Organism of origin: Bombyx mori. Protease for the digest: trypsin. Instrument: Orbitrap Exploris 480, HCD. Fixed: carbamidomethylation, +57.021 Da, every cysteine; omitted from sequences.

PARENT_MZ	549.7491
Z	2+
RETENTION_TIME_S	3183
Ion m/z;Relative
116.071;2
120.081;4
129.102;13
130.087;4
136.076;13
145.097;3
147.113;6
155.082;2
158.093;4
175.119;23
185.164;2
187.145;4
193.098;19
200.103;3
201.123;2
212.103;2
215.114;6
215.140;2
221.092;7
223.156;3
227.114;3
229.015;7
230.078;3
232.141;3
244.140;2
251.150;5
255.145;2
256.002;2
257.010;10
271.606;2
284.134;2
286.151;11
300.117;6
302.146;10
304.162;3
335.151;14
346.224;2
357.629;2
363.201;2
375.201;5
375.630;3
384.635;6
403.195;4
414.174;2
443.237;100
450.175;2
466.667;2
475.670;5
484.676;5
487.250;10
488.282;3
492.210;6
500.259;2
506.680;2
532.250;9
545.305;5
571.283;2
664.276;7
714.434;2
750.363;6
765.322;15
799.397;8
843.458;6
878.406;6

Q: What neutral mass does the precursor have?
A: 1097.484 Da. Working: subtract the proton mass 1.00728 from the m/z, then multiply by 2.

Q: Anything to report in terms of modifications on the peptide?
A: No modifications to list.

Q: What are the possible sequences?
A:
  GYLTDVDCR (0.99)

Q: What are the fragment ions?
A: [(136.076, "imm Y"), (158.093, "y1-NH3"), (175.119, "y1"), (193.098, "a2"), (221.092, "b2"), (335.151, "y2"), (450.175, "y3"), (664.276, "y5"), (765.322, "y6"), (878.406, "y7")]